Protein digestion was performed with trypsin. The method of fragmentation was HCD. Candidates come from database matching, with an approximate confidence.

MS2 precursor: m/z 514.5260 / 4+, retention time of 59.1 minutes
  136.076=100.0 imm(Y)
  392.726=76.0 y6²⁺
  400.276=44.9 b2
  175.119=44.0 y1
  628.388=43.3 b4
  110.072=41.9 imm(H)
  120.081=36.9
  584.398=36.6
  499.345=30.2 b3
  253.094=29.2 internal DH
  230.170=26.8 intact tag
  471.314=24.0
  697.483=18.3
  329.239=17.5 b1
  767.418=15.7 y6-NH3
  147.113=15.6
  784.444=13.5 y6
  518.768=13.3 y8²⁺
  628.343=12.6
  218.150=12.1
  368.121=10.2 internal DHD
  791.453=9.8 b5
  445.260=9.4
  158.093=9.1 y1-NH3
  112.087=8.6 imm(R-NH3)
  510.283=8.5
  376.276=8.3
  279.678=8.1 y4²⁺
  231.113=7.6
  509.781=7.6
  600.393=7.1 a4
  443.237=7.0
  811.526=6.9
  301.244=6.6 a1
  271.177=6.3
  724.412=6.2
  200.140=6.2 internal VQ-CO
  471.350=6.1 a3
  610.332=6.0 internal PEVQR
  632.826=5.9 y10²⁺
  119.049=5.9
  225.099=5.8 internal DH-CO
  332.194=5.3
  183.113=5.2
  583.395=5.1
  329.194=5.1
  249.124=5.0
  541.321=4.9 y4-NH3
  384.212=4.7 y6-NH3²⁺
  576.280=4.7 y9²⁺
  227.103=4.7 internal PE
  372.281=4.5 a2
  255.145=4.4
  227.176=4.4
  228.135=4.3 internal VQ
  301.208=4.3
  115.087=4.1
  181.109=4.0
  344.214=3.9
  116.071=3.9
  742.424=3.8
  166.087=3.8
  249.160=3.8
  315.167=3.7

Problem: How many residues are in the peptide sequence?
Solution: It contains 15 residues.

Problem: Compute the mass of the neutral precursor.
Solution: Take the m/z, subtract 1.00728, multiply what remains by 4, and you get 2054.075 Da.

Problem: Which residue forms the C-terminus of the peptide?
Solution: Arginine (R)

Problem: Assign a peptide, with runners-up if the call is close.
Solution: (tmt)-VAVEYLDHDPEVQRR
Estimated confidence: firm, 99%

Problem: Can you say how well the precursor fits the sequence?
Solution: A theoretical m/z of 514.5260 puts the error at 0.0 ppm.

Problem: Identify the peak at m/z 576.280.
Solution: m/z 576.280 = y9²⁺; the last 9 residues (DHDPEVQRR), charge 2+.

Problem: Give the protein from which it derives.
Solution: Mitotic checkpoint control protein (Bub3, O76523), residues 204 to 218.